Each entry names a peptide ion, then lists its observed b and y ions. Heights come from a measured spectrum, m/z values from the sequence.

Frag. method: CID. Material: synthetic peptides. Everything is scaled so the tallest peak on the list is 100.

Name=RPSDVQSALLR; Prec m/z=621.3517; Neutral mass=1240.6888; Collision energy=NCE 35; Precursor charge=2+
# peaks
#1 175.119 2 y1
#2 254.161 5 b2
#3 288.203 2 y2
#4 341.193 2 b3
#5 385.693 3 b7^2
#6 421.212 3 b8^2
#7 456.220 71 b4
#8 472.324 3 y4
#9 477.754 5 b9^2
#10 534.296 3 b10^2
#11 543.301 8 y10^2
#12 555.289 3 b5
#13 559.356 3 y5
#14 683.347 3 b6
#15 687.415 7 y6
#16 770.379 3 b7
#17 786.483 100 y7
#18 841.416 15 b8
#19 901.510 7 y8
#20 954.500 22 b9
#21 988.542 7 y9
#22 1067.584 25 b10
#23 1085.595 37 y10
$$$$

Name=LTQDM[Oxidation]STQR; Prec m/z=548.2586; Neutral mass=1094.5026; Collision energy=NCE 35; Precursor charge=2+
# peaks
#1 175.119 9 y1
#2 215.139 13 b2
#3 303.178 11 y2
#4 319.650 1 y5^2
#5 343.198 3 b3
#6 377.163 2 y6^2
#7 404.225 15 y3
#8 441.193 100 y7^2
#9 458.225 18 b4
#10 491.257 69 y4
#11 605.260 9 b5
#12 638.293 24 y5
#13 692.292 4 b6
#14 753.320 50 y6
#15 793.340 1 b7
#16 881.378 51 y7
#17 921.398 5 b8
#18 982.426 2 y8
$$$$

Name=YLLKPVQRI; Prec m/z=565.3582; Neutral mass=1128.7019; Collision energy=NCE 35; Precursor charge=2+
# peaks
#1 277.155 25 b2
#2 288.203 1 y2
#3 370.742 9 y6^2
#4 390.239 8 b3
#5 416.262 2 y3
#6 427.285 10 y7^2
#7 483.827 4 y8^2
#8 499.811 6 b8^2
#9 515.330 2 y4
#10 518.334 2 b4
#11 612.383 100 y5
#12 740.478 18 y6
#13 853.562 12 y7
$$$$

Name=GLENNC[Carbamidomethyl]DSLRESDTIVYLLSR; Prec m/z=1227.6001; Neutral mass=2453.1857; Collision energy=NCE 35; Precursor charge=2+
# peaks
#1 488.319 3 y4
#2 651.382 7 y5
#3 688.272 8 b6
#4 750.451 7 y6
#5 782.938 1 y13^2
#6 796.336 1 b14^2
#7 803.299 4 b7
#8 826.454 82 y14^2
#9 852.878 1 b15^2
#10 863.535 4 y7
#11 883.968 5 y15^2
#12 890.331 1 b8
#13 902.413 2 b16^2
#14 963.983 4 y16^2
#15 964.583 100 y8
#16 1003.415 1 b9
#17 1021.005 3 y17^2
#18 1040.486 1 b18^2
#19 1078.026 45 y18^2
#20 1079.609 11 y9
#21 1142.547 7 y19^2
#22 1159.516 5 b10
#23 1166.642 12 y10
#24 1199.089 1 y20^2
#25 1288.559 5 b11
#26 1295.684 10 y11
#27 1375.591 2 b12
#28 1490.618 74 b13
#29 1564.869 1 y13
#30 1591.665 3 b14
#31 1651.901 7 y14
#32 1704.749 3 b15
#33 1803.818 6 b16
#34 1966.881 3 b17
$$$$

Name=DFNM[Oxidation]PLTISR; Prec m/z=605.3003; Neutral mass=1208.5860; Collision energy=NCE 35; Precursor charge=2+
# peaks
#1 262.151 21 y2
#2 263.103 6 b2
#3 375.235 17 y3
#4 377.146 9 b3
#5 417.231 3 y7^2
#6 476.283 20 y4
#7 524.181 51 b4
#8 547.787 5 y9^2
#9 589.367 3 y5
#10 686.420 100 y6
#11 734.318 8 b6
#12 833.455 14 y7
#13 835.365 7 b7
#14 947.498 9 y8
#15 948.450 9 b8
#16 1035.482 2 b9
$$$$

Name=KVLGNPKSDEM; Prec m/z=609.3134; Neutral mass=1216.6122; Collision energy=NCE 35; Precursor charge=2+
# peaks
#1 228.171 7 b2
#2 256.663 2 b5^2
#3 279.101 6 y2
#4 305.190 2 b6^2
#5 341.255 18 b3
#6 353.657 3 y6^2
#7 369.237 3 b7^2
#8 394.128 3 y3
#9 398.276 7 b4
#10 410.679 2 y7^2
#11 412.753 3 b8^2
#12 439.190 6 y8^2
#13 470.267 26 b9^2
#14 481.160 7 y4
#15 495.732 69 y9^2
#16 512.319 28 b5
#17 534.788 56 b10^2
#18 545.266 25 y10^2
#19 706.308 81 y6
#20 737.467 40 b7
#21 820.351 17 y7
#22 824.499 9 b8
#23 877.372 45 y8
#24 939.526 36 b9
#25 990.456 100 y9
#26 1068.568 8 b10
#27 1089.525 50 y10
$$$$

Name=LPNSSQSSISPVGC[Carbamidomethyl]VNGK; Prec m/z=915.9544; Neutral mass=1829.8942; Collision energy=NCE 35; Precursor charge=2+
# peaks
#1 318.177 8 y3
#2 325.187 2 b3
#3 412.219 4 b4
#4 417.246 6 y4
#5 499.251 2 b5
#6 577.276 7 y5
#7 627.310 11 b6
#8 634.298 45 y6
#9 714.342 9 b7
#10 733.366 5 y7
#11 753.865 3 y15^2
#12 801.374 8 b8
#13 810.886 3 y16^2
#14 830.419 100 y8
#15 859.412 34 y17^2
#16 917.451 1 y9
#17 1001.490 13 b10
#18 1030.535 23 y10
#19 1117.567 28 y11
#20 1197.611 17 b12
#21 1204.599 40 y12
#22 1254.632 3 b13
#23 1332.658 10 y13
#24 1414.663 4 b14
#25 1419.690 10 y14
#26 1506.722 8 y15
#27 1513.732 7 b15
#28 1620.765 6 y16
#29 1627.774 5 b16
$$$$

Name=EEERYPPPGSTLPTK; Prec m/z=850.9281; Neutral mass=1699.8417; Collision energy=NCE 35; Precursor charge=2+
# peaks
#1 345.213 41 y3
#2 400.729 3 y8^2
#3 449.256 3 y9^2
#4 458.297 8 y4
#5 497.782 3 y10^2
#6 499.733 3 b8^2
#7 544.236 13 b4
#8 559.345 3 y5
#9 571.759 4 b10^2
#10 622.283 4 b11^2
#11 646.377 1 y6
#12 657.364 17 y12^2
#13 678.825 7 b12^2
#14 703.398 9 y7
#15 707.299 28 b5
#16 721.886 100 y13^2
#17 727.352 3 b13^2
#18 777.875 12 b14^2
#19 786.407 55 y14^2
#20 800.451 12 y8
#21 804.352 9 b6
#22 897.504 16 y9
#23 901.405 7 b7
#24 994.557 44 y10
#25 998.458 9 b8
#26 1055.479 7 b9
#27 1142.511 4 b10
#28 1157.620 11 y11
#29 1243.559 9 b11
#30 1313.721 3 y12
#31 1356.643 88 b12
#32 1554.743 4 b14
$$$$

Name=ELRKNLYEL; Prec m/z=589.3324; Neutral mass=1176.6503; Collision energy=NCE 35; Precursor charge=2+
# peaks
#1 243.134 47 b2
#2 261.145 6 y2
#3 377.732 3 b6^2
#4 399.235 9 b3
#5 424.208 28 y3
#6 459.264 25 b7^2
#7 468.269 12 y7^2
#8 523.785 100 b8^2
#9 524.811 100 y8^2
#10 527.330 12 b4
#11 641.373 16 b5
#12 754.457 53 b6
#13 779.430 6 y6
#14 917.520 69 b7
$$$$

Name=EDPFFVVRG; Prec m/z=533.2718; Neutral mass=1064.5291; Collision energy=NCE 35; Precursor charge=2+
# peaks
#1 215.642 1 y4^2
#2 232.140 18 y2
#3 245.077 9 b2
#4 331.209 68 y3
#5 411.237 100 y7^2
#6 430.277 77 y4
#7 468.751 2 y8^2
#8 489.198 5 b4
#9 495.756 18 b8^2
#10 577.346 30 y5
#11 636.266 8 b5
#12 724.414 6 y6
#13 735.335 5 b6
#14 821.467 28 y7
#15 834.403 6 b7
$$$$

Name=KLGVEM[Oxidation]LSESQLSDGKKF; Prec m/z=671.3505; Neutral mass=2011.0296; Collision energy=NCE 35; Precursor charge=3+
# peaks
#1 240.152 2 y4^2
#2 242.186 3 b2
#3 294.181 10 y2
#4 341.182 3 y6^2
#5 397.724 5 y7^2
#6 398.276 6 b4
#7 422.276 2 y3
#8 437.739 3 b8^2
#9 479.298 21 y4
#10 502.260 3 b9^2
#11 505.269 15 y9^2
#12 527.319 6 b5
#13 545.776 8 b10^2
#14 569.791 5 y10^2
#15 594.325 10 y5
#16 609.805 5 b11^2
#17 613.307 11 y11^2
#18 674.354 2 b6
#19 681.357 27 y6
#20 709.863 3 b13^2
#21 743.366 8 y13^2
#22 767.377 15 b14^2
#23 787.438 11 b7
#24 794.441 24 y7
#25 795.888 13 b15^2
#26 807.888 15 y14^2
#27 857.422 6 y15^2
#28 859.935 6 b16^2
#29 874.470 8 b8
#30 885.933 84 y16^2
#31 922.499 8 y8
#32 923.983 26 b17^2
#33 942.475 100 y17^2
#34 1003.513 15 b9
#35 1009.531 8 y9
#36 1090.545 6 b10
#37 1138.574 3 y10
#38 1218.604 6 b11
#39 1225.606 3 y11
$$$$

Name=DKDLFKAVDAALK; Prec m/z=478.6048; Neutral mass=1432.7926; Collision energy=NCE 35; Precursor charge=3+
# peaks
#1 147.113 10 y1
#2 166.121 1 y3^2
#3 201.639 4 y4^2
#4 244.129 8 b2
#5 259.153 1 y5^2
#6 260.197 8 y2
#7 308.687 4 y6^2
#8 310.158 1 b5^2
#9 331.234 8 y3
#10 344.205 10 y7^2
#11 359.156 18 b3
#12 374.205 10 b6^2
#13 402.271 40 y4
#14 408.253 25 y8^2
#15 409.724 19 b7^2
#16 459.258 44 b8^2
#17 472.240 11 b4
#18 481.787 3 y9^2
#19 517.298 86 y5
#20 538.329 40 y10^2
#21 552.290 6 b10^2
#22 587.809 32 b11^2
#23 595.843 100 y11^2
#24 616.366 57 y6
#25 619.309 33 b5
#26 644.351 36 b12^2
#27 659.890 4 y12^2
#28 687.404 83 y7
#29 747.404 19 b6
#30 815.499 8 y8
#31 818.441 4 b7
#32 917.509 1 b8
#33 962.567 1 y9
#34 1174.610 3 b11
$$$$